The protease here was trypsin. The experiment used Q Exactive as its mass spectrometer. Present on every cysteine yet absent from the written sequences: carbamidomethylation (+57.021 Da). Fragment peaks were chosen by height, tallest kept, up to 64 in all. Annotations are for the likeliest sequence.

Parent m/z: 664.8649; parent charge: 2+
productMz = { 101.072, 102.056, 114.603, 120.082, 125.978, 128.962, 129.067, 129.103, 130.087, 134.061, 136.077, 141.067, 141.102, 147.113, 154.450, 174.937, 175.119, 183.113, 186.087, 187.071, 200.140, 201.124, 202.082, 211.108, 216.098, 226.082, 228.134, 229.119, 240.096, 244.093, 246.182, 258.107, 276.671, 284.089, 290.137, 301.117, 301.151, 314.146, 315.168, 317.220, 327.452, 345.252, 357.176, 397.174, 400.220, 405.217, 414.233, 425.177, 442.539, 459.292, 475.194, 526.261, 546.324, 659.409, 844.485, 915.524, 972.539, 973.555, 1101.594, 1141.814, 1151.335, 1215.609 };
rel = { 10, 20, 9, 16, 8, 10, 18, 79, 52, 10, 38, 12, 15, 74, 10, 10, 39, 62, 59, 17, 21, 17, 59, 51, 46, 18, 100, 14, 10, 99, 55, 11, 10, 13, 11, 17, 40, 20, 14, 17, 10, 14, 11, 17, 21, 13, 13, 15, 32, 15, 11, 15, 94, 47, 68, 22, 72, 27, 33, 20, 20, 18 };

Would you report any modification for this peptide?
No, none to report.

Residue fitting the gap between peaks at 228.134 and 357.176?
The observed gap, 129.042, agrees with the residue mass of glutamate (E), 129.043.

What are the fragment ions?
y1 +K	147.113
y2 +V	246.182
y3 +V	345.252
y4 +N	459.292
y5 +S	546.324
y6 +I	659.409
y8 +GQ	844.485
y9 +A	915.524
y10 +G	972.539
y11 +E	1101.594
b2 +IN	228.134
b3 +E	357.176
y1-H2O	129.103
y1-NH3	130.087
y8-NH3²⁺	414.233
b2-NH3	211.108
b4-NH3	397.174
a2	200.140
internal GA	129.067
internal IS-H2O	183.113
internal GQ	186.087
internal EG	187.071
internal IS	201.124
internal SN	202.082
internal NE-CO	216.098
internal NE-H2O	226.082
internal EGA-H2O	240.096
internal NE	244.093
internal EGA	258.107
internal SNV	301.151
internal GAGQ	314.146
internal ISN	315.168
internal SNVV	400.220
immonium Q	101.072
immonium E	102.056

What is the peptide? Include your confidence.
INEGAGQISNVVK 99%

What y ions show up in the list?
y1, y2, y3, y4, y5, y6, y8, y9, y10 and y11.

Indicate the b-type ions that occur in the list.
b2 and b3.

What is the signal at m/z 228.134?
m/z 228.134 is labelled b2, which refers to the first 2 residues (IN), charge 1+.

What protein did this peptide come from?
Methyl-accepting chemotaxis protein (FUT82_16140, A0A0B7GWI5, Treponema phagedenis), residues 578 to 590.